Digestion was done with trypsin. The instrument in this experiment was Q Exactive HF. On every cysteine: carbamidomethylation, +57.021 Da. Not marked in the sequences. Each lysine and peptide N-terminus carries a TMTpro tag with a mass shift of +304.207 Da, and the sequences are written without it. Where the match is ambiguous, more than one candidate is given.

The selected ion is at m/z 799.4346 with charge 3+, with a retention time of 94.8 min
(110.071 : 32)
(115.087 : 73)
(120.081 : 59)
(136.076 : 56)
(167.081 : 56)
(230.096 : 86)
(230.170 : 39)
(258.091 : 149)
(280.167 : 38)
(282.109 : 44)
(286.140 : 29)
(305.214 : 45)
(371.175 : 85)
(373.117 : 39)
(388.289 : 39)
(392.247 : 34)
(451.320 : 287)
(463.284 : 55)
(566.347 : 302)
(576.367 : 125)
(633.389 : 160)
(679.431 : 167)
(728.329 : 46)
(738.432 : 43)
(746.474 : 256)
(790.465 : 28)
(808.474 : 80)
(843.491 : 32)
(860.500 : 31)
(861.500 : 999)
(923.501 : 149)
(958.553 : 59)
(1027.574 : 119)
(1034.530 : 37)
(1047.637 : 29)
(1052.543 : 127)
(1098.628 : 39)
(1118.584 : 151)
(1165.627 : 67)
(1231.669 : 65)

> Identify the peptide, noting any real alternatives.
SALGLDPCLLEDELDK
Confidence: high

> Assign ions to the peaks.
230.096 -> int(PC-CO); 258.091 -> int(PC); 286.140 -> int(GLD); 305.214 -> cleaved tag; 371.175 -> int(PCL); 373.117 -> int(DPC); 392.247 -> b1; 451.320 -> y1; 463.284 -> b2; 566.347 -> y2; 576.367 -> b3; 633.389 -> b4; 679.431 -> y3; 728.329 -> int(PCLLED); 746.474 -> b5; 790.465 -> y4-H2O; 808.474 -> y4; 843.491 -> b6-H2O; 861.500 -> b6; 923.501 -> y5; 958.553 -> b7; 1034.530 -> y6-H2O; 1052.543 -> y6; 1118.584 -> b8; 1165.627 -> y7; 1231.669 -> b9